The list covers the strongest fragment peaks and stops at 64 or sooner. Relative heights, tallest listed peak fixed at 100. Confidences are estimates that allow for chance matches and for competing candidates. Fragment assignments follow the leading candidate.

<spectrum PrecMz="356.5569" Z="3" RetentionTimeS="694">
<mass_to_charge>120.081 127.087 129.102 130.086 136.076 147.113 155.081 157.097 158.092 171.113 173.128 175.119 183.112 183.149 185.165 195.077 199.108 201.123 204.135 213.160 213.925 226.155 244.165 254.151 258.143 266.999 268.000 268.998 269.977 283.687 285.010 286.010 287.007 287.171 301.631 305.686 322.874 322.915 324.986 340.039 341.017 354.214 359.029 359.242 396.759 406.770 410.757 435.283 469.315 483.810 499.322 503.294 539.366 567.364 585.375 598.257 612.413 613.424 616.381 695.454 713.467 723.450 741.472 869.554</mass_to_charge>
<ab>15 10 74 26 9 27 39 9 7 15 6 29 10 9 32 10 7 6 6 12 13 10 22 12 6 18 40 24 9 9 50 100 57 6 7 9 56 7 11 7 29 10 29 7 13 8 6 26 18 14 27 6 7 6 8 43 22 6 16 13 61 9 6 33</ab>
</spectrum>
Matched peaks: y1+ +K (147.113), y5+ (612.413), y6+ +T (713.467), y7++ +V (406.770), y8+ +G (869.554), y8++ (435.283), y9++ +P (483.810), y9+++ (322.874), b2+ +TP (199.108), y1-H2O+ (129.102), y1-NH3+ (130.086), y6-H2O+ (695.454), a2+ (171.113), int. PGV (254.151), int. GVT (258.143)
Proposed sequence: TPGVTVRPIK (95%)
PTMs: none | Formula: C48H86N14O13 | Calculated monoisotopic mass: 1066.6499 Da | Mass error: -0.9 ppm | Share of listed intensity explained: 32% | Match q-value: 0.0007 | Observed mass: 1066.649 Da | Stretches of unproven order: V6-I9

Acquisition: Cleavage enzyme: trypsin. Instrument: Q Exactive HF; fragmentation: HCD.